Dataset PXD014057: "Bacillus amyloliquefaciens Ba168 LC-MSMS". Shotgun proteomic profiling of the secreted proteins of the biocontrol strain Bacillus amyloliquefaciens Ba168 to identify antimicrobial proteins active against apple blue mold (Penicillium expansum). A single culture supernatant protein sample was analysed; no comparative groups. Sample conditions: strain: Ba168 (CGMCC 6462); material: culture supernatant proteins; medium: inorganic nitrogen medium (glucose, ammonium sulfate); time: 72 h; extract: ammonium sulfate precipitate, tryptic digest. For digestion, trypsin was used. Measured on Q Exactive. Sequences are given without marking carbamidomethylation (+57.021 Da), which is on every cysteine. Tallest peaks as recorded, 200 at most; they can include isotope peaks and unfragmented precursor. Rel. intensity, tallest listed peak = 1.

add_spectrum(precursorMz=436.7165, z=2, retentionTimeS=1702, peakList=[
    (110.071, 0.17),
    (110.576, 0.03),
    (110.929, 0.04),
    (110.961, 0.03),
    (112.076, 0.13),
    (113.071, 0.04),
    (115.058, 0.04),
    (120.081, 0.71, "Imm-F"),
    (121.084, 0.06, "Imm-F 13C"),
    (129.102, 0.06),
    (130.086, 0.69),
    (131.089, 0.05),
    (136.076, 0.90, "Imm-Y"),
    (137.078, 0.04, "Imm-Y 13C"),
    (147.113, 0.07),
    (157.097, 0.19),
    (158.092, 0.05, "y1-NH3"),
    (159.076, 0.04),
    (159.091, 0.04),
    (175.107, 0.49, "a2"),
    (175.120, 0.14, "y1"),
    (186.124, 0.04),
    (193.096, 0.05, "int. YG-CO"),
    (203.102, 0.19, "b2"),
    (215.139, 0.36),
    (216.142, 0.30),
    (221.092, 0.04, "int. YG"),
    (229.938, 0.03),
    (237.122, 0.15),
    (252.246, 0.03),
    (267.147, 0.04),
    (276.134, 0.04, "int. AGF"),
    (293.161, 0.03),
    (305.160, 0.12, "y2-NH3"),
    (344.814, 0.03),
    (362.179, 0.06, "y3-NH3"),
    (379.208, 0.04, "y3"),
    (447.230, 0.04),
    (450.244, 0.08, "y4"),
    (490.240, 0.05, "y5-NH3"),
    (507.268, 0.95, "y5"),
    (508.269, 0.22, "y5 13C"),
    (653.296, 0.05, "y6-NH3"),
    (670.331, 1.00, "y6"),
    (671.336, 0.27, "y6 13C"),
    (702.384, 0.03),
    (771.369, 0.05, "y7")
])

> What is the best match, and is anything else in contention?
{"TTYGAGFR": "99%"}

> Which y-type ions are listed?
y1, y3, y4, y5, y6 and y7.

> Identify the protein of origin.
Acetoin:2,6-dichlorophenolindophenol oxidoreductase subunit beta (acoB, A0AAP3YIT8), residues 130 to 137 (other genes whose proteins hold it: 1).